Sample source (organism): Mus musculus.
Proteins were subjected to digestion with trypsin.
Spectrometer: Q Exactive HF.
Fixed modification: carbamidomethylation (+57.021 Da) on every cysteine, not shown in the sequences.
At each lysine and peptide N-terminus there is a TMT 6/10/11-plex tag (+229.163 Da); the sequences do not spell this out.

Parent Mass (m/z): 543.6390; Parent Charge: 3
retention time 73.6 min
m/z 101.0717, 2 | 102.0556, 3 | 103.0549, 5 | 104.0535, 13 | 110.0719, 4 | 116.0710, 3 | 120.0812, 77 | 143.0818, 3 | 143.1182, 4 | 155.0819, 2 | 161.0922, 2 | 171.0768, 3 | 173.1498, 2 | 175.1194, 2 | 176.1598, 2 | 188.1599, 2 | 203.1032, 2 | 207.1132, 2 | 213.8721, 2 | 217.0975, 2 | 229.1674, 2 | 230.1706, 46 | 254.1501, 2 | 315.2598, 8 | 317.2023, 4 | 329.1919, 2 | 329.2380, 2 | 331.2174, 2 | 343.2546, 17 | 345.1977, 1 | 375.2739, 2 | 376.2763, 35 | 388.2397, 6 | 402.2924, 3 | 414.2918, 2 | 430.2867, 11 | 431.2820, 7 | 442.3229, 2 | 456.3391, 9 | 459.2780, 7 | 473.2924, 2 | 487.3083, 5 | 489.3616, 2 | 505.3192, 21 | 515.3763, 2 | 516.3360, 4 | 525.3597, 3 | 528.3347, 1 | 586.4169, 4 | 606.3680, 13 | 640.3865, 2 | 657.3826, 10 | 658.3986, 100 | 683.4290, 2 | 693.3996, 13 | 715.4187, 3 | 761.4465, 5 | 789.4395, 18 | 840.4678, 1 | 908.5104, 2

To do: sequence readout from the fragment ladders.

For the precursor at m/z 543.6390 in charge state 3+, the neutral mass is 1627.895 Da.

y series read C-terminus first; origin at water plus a proton (19.018):
y1 376.2763: +357.2585 = K(+229.16)
y2 505.3192: +129.0429 = E
y3 606.3680: +101.0488 = T
y4 693.3996: +87.0316 = S
y5 840.4678: +147.0682 = F
End of the y ladder to MH+: 788.43 = an unread stretch

Reading the b ions from the N-terminus, with a proton (1.007) as the start:
b1 343.2546: +342.2473 = L/I with the terminal +229.16
b2 456.3391: +113.0845 = L/I
b4 658.3986: +202.0595 = perhaps A + M, or D + S (order unknown)
b5 789.4395: +131.0409 = M

That gives LL[202.0595]MFSTEK; these steps do not settle the rest. L stands for leucine or isoleucine, which have the same mass.

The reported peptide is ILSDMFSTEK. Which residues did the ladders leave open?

SD weighs 202.059, for the gap of 202.0595.
The peptide's calculated mass is 1627.890 Da.

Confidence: 0.99
Annotation:
- E immonium, 102.0556
- M immonium, 104.0535
- F immonium, 120.0812
- whole tag, 230.1706
- a1, 315.2598
- b1, 343.2546
- y1, 376.2763
- b2, 456.3391
- y2-H2O, 487.3083
- y2, 505.3192
- a3, 515.3763
- b3-H2O, 525.3597
- y3, 606.3680
- b4-H2O, 640.3865
- b4, 658.3986
- y4, 693.3996
- a5, 761.4465
- b5, 789.4395
- y5, 840.4678